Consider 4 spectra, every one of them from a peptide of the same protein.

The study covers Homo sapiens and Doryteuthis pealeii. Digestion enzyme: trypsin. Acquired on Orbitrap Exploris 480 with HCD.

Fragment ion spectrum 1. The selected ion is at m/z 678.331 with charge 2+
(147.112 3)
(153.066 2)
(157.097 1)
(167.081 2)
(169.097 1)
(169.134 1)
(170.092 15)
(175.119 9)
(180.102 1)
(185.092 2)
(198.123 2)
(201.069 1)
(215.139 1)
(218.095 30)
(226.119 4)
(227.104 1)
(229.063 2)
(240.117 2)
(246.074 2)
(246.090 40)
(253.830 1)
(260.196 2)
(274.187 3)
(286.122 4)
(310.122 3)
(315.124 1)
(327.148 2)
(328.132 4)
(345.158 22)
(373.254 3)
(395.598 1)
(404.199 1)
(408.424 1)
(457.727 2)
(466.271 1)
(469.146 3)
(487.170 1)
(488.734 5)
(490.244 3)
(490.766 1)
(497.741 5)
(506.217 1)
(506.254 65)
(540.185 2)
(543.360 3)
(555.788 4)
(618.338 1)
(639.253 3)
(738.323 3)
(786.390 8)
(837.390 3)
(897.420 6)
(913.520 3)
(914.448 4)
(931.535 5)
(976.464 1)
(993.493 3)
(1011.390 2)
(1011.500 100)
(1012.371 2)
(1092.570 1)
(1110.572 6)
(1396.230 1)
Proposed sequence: NMVPQY(ph)AVVVR
Posterior probability: 99%
Ions assigned:
- y1, 175.119
- internal PQ-28, 198.123
- a2, 218.095
- internal PQ, 226.119
- b2-17, 229.063
- b2, 246.090
- y2, 274.187
- b3-18, 327.148
- b3-17, 328.132
- b3, 345.158
- y3, 373.254
- y7^2, 457.727
- internal PQY(ph), 469.146
- y8-17^2, 497.741
- y8^2, 506.254
- internal PQY(ph)A, 540.185
- y5, 543.360
- y9^2, 555.788
- internal PQY(ph)AV, 639.253
- internal PQY(ph)AVV, 738.323
- y6, 786.390
- y7-17, 897.420
- y7, 914.448
- y8, 1011.500
- y9, 1110.572

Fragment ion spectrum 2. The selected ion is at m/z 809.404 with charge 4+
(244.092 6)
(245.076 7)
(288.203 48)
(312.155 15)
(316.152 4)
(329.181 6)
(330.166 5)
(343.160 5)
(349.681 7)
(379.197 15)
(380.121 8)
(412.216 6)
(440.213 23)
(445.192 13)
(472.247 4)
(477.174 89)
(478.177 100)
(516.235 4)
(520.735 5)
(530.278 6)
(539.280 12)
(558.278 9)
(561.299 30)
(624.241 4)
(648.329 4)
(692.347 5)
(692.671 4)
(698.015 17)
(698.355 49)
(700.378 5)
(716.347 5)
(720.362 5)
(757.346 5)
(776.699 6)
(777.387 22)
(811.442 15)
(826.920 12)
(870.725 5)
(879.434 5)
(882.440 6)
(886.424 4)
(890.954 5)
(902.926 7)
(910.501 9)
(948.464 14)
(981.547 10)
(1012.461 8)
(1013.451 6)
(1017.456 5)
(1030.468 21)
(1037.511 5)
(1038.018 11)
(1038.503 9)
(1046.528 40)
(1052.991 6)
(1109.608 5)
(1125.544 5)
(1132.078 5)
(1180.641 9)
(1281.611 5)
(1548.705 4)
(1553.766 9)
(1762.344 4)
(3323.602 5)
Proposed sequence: TVEDISAEQGIPVDQVNSGDAGAAVIHGTDLR
Posterior probability: 99%
Ions assigned:
- internal DQ, 244.092
- internal ED, 245.076
- y2, 288.203
- b3-18, 312.155
- internal DIS, 316.152
- b3, 330.166
- internal VDQ, 343.160
- y6^2, 349.681
- internal PVDQ, 440.213
- b4, 445.192
- a5, 530.278
- internal PVDQV, 539.280
- b5, 558.278
- y5, 561.299
- y21^3, 698.015
- y6, 698.355
- b7, 716.347
- y15^2, 720.362
- y16^2, 777.387
- y7, 811.442
- y17^2, 826.920
- y18-17^2, 882.440
- y18^2, 890.954
- y8, 910.501
- y19^2, 948.464
- y9, 981.547
- b10-18, 1012.461
- b10-17, 1013.451
- b10, 1030.468
- y21-18^2, 1037.511
- y21-17^2, 1038.018
- y21^2, 1046.528
- y11, 1109.608
- b11-18, 1125.544
- y12, 1180.641
- y16, 1553.766

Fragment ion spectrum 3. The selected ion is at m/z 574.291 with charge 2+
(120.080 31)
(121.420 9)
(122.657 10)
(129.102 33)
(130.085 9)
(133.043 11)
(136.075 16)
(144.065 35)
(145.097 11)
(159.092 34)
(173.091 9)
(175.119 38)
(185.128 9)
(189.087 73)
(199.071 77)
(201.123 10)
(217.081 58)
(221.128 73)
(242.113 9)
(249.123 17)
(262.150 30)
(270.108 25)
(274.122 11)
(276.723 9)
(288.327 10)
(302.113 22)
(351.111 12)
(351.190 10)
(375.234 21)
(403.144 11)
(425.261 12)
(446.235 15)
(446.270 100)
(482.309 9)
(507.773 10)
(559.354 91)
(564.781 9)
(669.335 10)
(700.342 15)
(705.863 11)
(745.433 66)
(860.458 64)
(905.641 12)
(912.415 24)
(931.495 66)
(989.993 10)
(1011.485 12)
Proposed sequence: DTADWIALSR
Posterior probability: 99%
Ions assigned:
- internal TA-28, 145.097
- immonium W, 159.092
- internal TA, 173.091
- y1, 175.119
- internal IA, 185.128
- a2, 189.087
- b2-18, 199.071
- internal LS, 201.123
- b2, 217.081
- y2, 262.150
- b3-18, 270.108
- internal DW, 302.113
- y3, 375.234
- b4, 403.144
- y4, 446.270
- y9-18^2, 507.773
- y5, 559.354
- y6, 745.433
- y7, 860.458
- y8, 931.495

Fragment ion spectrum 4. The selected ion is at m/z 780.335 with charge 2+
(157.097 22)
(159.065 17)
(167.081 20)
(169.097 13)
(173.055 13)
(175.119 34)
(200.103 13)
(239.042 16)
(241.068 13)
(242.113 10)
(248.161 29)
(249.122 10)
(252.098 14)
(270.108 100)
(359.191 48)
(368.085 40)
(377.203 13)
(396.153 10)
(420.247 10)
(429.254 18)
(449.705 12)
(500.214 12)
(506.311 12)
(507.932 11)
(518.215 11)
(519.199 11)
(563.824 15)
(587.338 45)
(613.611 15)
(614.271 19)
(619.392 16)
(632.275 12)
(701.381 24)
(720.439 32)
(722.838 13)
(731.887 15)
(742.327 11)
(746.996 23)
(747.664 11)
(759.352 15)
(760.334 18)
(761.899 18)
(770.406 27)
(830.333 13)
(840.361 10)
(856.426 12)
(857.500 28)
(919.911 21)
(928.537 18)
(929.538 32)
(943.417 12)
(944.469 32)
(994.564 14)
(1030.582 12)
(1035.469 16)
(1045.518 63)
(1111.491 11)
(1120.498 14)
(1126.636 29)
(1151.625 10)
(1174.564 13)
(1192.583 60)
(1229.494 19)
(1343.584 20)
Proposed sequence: S(ph)AEFTNENPLETK
Posterior probability: 99%
Ions assigned:
- b2, 239.042
- y2, 248.161
- b3-98, 270.108
- y3-18, 359.191
- b3, 368.085
- y3, 377.203
- y5, 587.338
- y6, 701.381
- y8, 944.469
- y9, 1045.518
- y10-18, 1174.564
- y10, 1192.583

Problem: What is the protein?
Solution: Sodium/potassium-transporting ATPase subunit alpha (A4LAB2, Doryteuthis pealeii).

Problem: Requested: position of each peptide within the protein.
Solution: NMVPQYAVVVR (168-178), SAEFTNENPLETK (233-245), DTADWIALSR (419-428), TVEDISAEQGIPVDQVNSGDAGAAVIHGTDLR (645-676).

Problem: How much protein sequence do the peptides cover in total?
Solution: The coverage comes to 66 of 1028 residues, or 6%.